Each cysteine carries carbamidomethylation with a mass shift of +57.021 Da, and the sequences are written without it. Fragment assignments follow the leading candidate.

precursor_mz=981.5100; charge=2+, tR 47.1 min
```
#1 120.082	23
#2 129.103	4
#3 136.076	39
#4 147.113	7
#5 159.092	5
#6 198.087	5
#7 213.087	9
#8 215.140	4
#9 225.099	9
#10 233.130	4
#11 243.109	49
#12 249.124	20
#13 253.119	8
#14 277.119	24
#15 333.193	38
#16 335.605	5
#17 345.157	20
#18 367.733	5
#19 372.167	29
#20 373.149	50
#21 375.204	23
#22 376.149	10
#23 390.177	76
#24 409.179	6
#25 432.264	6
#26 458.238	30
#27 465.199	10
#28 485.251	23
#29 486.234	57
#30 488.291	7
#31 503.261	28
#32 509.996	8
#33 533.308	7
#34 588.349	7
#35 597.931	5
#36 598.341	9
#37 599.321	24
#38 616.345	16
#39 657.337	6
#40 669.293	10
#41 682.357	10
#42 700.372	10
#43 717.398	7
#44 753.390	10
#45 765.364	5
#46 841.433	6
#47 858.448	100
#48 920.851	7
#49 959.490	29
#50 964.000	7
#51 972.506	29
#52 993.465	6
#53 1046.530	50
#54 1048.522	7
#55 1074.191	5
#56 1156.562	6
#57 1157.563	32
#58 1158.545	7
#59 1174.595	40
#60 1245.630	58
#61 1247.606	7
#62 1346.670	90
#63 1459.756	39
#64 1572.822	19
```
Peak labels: 120.082 [immonium F]; 129.103 [y1-H2O]; 147.113 [y1]; 159.092 [immonium W]; 215.140 [int. LT]; 225.099 [b2-H2O]; 243.109 [b2]; 333.193 [y2]; 372.167 [b3-H2O]; 373.149 [b3-NH3]; 375.204 [int. NFL]; 390.177 [b3]; 432.264 [y3]; 485.251 [b4-H2O]; 486.234 [b4-NH3]; 488.291 [int. NFLL]; 503.261 [b4]; 533.308 [y4]; 588.349 [a5]; 598.341 [b5-H2O]; 599.321 [b5-NH3]; 616.345 [b5]; 700.372 [b6-NH3]; 717.398 [b6]; 858.448 [y7]; 959.490 [y8]; 972.506 [precursor-H2O(2+)]; 1046.530 [y9]; 1157.563 [y10-NH3]; 1174.595 [y10]; 1245.630 [y11]; 1346.670 [y12]; 1459.756 [y13]
Proposed sequence: QNFLLTAQSTPNNTVWK (high, 99%)
PTMs: none
Molecular formula: C88H136N24O27
Source protein: NTF2-related export protein 2 (NXT2, Q9NPJ8)
Position in protein: 112-128

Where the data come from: In terms of species, the sample is from Homo sapiens. Acquired with HCD fragmentation.